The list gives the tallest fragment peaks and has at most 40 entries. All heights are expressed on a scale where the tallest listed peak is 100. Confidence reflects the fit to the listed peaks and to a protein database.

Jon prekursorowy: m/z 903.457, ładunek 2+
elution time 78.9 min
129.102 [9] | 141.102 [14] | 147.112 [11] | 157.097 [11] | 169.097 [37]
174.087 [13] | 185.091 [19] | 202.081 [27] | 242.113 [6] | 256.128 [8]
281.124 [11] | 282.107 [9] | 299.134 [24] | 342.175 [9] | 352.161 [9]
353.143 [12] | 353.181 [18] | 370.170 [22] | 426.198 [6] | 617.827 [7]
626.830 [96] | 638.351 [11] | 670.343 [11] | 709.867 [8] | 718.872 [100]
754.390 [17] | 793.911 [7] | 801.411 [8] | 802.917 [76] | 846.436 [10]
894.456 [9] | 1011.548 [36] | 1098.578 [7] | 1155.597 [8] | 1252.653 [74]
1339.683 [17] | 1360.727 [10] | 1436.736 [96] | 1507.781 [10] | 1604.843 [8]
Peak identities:
- 129.102: y1-H2O
- 141.102: int(PA-CO)
- 147.112: y1
- 157.097: int(SP-CO)
- 169.097: int(PA)
- 174.087: a2
- 185.091: int(SP)
- 202.081: b2
- 242.113: int(SPG)
- 256.128: int(SPA)
- 281.124: b3-H2O
- 282.107: b3-NH3
- 299.134: b3
- 342.175: a4
- 352.161: b4-H2O
- 353.143: b4-NH3
- 353.181: int(SPAP)
- 370.170: b4
- 426.198: int(PSPGS)
- 617.827: y12-H2O^2
- 626.830: y12^2
- 638.351: y6
- 670.343: y13^2
- 709.867: y14-H2O^2
- 718.872: y14^2
- 754.390: y15^2
- 793.911: y16-H2O^2
- 801.411: y7
- 802.917: y16^2
- 846.436: y17^2
- 894.456: parent-H2O^2
- 1011.548: y9
- 1098.578: y10
- 1155.597: y11
- 1252.653: y12
- 1339.683: y13
- 1436.736: y14
- 1507.781: y15
Sequence: NSPAPSPGSPLYSSGFLK, 0.99
Mods: none; Chemical formula: C82H124N20O26; Monoisotopic mass: 1804.8996 Da; Share of listed intensity explained: 98%; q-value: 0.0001; From protein: Phosphatidylinositol-specific phospholipase C X domain-containing protein (Mp_7g03830, A0AAF6BVW3); Residues: 195-212; Protein's organism: Marchantia polymorpha; Measured neutral mass: 1804.899 Da; Stretches of unproven order: P10-L11, S13-L17

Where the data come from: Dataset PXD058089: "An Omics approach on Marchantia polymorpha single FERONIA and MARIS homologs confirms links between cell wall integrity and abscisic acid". Organism: Marchantia polymorpha. Experimental condition: run type: fraction series; material: thallus with rhizoids; pooled conditions: Tak-1, Tak-2, Mpfer-1, Mpmri-1; extract: strong cation exchange fractionation; fraction: SCX fraction 6. The digestion used trypsin. The spectra come from Q Exactive Plus, and fragmentation was by HCD.